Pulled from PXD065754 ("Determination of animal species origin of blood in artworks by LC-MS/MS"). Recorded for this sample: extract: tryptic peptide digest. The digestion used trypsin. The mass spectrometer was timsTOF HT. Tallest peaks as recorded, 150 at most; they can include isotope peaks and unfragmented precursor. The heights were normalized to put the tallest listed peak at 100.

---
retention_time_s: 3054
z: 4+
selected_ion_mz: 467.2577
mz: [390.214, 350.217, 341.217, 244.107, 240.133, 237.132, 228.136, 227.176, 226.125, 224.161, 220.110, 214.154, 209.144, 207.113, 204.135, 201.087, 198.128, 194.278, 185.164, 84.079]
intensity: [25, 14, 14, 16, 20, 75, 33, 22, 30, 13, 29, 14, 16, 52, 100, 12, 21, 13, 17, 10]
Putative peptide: not identified